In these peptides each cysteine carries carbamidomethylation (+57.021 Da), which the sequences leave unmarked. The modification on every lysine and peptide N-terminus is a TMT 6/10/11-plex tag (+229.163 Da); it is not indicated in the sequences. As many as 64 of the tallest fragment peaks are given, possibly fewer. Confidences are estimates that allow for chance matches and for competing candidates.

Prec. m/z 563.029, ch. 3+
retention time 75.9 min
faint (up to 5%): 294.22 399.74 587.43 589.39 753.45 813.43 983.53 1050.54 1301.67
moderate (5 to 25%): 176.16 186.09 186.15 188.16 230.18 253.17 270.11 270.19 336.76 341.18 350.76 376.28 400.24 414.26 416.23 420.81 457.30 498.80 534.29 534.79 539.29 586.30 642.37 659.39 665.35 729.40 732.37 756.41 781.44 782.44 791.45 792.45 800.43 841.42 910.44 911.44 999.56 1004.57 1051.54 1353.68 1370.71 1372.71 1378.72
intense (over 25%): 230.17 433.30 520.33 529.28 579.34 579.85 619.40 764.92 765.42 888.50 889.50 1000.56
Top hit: KLPATEGVGK - 90%
Elemental formula: C68[13C]12H138N15[15N]3O20; Calculated monoisotopic mass: 1686.0648 Da; Cleavages seen: 5 of 9; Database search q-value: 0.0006; Stretches of unproven order: P3-E6, G7-V8
What each peak is:
m/z 376.28: y1
m/z 433.30: y2
m/z 589.39: y4
m/z 587.43: b1
m/z 294.22: b1++
m/z 350.76: b2++
m/z 230.17: intact tag

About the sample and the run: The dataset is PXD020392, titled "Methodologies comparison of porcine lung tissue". The sample is from Sus scrofa domesticus. Experimental condition: material: lung tissue; tmt mix: control and hydrogen sulfide inhalation lung samples; fraction: fraction 4. Digestion of the proteins employed trypsin. The instrument was Orbitrap Fusion Lumos, and the fragmentation method was HCD.